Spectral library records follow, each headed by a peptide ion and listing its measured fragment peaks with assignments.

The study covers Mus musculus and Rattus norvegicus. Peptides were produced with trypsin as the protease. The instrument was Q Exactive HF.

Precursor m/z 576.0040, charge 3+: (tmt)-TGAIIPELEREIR
[
1026.538 ... 0.099
1024.537 ... 0.212 "y8-NH3"
995.587 ... 0.109
785.441 ... 0.174
784.939 ... 0.139
719.903 ... 0.238 "b11²⁺"
705.908 ... 0.126
685.446 ... 0.159 "b5"
655.385 ... 0.084 "b10²⁺"
643.337 ... 0.133
572.357 ... 0.469 "b4"
564.334 ... 0.098
544.362 ... 0.132 "a4"
500.278 ... 0.090
490.320 ... 0.094
489.356 ... 0.105
459.273 ... 0.699 "b3"
431.279 ... 0.363 "a3"
388.237 ... 0.332 "b2"
377.236 ... 0.163
376.273 ... 0.296
355.067 ... 0.087
349.241 ... 0.111
331.215 ... 0.113 "b1"
301.205 ... 0.109
288.201 ... 0.488 "y2"
230.169 ... 1.000 "tag ion"
230.112 ... 0.141
227.101 ... 0.340 "PE internal"
215.137 ... 0.089
199.106 ... 0.179 "PE-CO internal"
182.092 ... 0.151
175.118 ... 0.537 "y1"
159.075 ... 0.158
158.091 ... 0.154 "y1-NH3"
136.075 ... 0.344
120.080 ... 0.309
115.086 ... 0.113
112.086 ... 0.118 "imm R-NH3"
110.071 ... 0.124
]
Match probability: 0.99

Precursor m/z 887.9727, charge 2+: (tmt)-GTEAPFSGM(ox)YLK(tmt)
[
1123.632 ... 0.058 "y8-CH4SO"
879.008 ... 0.122
855.972 ... 1.000 "p-CH4SO²⁺"
855.471 ... 0.062
652.422 ... 0.042 "y3"
588.316 ... 0.130 "b4"
517.278 ... 0.240 "b3"
489.357 ... 0.039 "y2"
489.283 ... 0.103 "a3"
430.844 ... 0.037
376.273 ... 0.204 "y1"
360.242 ... 0.063 "a2"
287.190 ... 0.046 "b1"
259.196 ... 0.036 "a1"
230.169 ... 0.274 "tag ion"
217.132 ... 0.027
205.825 ... 0.026
188.159 ... 0.036
160.099 ... 0.024
]
Match probability: 0.99

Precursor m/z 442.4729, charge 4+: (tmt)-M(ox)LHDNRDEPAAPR
[
596.794 ... 0.148
570.771 ... 0.406 "y10²⁺"
513.256 ... 0.333 "y9²⁺"
511.295 ... 0.447 "y5"
501.202 ... 0.104 "DNRD internal"
490.286 ... 0.113 "b2"
487.225 ... 0.100
451.882 ... 0.076 "b9³⁺"
438.220 ... 0.077 "p-NH3⁴⁺"
430.551 ... 0.103
426.725 ... 0.280 "p-CH4SO⁴⁺ iso1"
426.473 ... 0.372 "p-CH4SO⁴⁺"
426.289 ... 0.330 "b2-CH4SO"
421.272 ... 0.674
420.938 ... 0.074
414.243 ... 0.335 "y4"
398.293 ... 0.142
398.198 ... 0.176
386.176 ... 0.094 "DNR internal"
377.204 ... 0.193 "b1"
376.518 ... 0.114 "b7³⁺"
376.273 ... 0.079
355.185 ... 0.167
343.206 ... 0.252 "y3"
313.205 ... 0.333
300.179 ... 0.161
285.210 ... 0.167
272.170 ... 0.234 "y2"
268.180 ... 0.140
255.143 ... 0.349 "y2-NH3"
230.169 ... 0.606 "tag ion"
212.138 ... 0.076
175.118 ... 0.350 "y1"
169.096 ... 0.080 "PA internal"
158.091 ... 0.112 "y1-NH3"
141.101 ... 0.074 "PA-CO internal"
140.081 ... 0.100
115.086 ... 0.086
112.086 ... 0.084 "imm R-NH3"
110.071 ... 1.000 "imm H"
]
Match probability: 0.99